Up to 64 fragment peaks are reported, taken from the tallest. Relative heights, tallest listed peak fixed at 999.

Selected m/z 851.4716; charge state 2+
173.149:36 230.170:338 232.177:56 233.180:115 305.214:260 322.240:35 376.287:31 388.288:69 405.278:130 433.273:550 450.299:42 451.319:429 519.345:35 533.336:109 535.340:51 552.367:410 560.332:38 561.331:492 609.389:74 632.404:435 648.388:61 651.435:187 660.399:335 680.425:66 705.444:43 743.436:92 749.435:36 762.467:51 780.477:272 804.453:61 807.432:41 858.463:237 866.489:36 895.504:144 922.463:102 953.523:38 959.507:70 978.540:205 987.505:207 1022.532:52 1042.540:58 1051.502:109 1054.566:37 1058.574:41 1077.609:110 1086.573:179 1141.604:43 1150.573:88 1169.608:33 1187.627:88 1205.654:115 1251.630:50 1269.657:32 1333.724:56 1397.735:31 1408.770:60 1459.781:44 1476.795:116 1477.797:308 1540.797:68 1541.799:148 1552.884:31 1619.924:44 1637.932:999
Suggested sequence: (tmtpro)-QQVM(ox)DEVTK(tmtpro)
Estimated probability: 99%
PTMs: a TMTpro tag on the N-terminus, oxidation on M4 and a TMTpro tag on K9 | Elemental formula: C60[13C]14H126N14[15N]4O24S | Monoisotopic mass: 1700.9264 Da | Precursor mass error: +1.3 ppm | Bond coverage: 8 of 8 | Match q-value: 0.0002 | Organism: Mus musculus | Residues whose order the peaks leave open: none
Ions assigned: 451.319: y1; 552.367: y2; 651.435: y3; 780.477: y4; 895.504: y5; 1042.540: y6; 1141.604: y7; 1269.657: y8; 433.273: b1; 561.331: b2; 660.399: b3; 807.432: b4; 922.463: b5; 1051.502: b6; 1150.573: b7; 1251.630: b8; 535.340: y2-NH3; 762.467: y4-H2O; 978.540: y6-CH4SO; 1077.609: y7-CH4SO; 743.436: b4-CH4SO; 858.463: b5-CH4SO; 987.505: b6-CH4SO; 1086.573: b7-CH4SO; 1187.627: b8-CH4SO; 405.278: a1; 533.336: a2; 632.404: a3; 305.214: cleaved tag

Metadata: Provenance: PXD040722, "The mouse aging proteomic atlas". Biological source: Mus musculus. Sample conditions: strain: C57BL/6J; genotype: wild type; mixed in run: ages 6, 15, 24 and 30 months. Cleavage enzyme: trypsin. Which instrument? Orbitrap Fusion Lumos.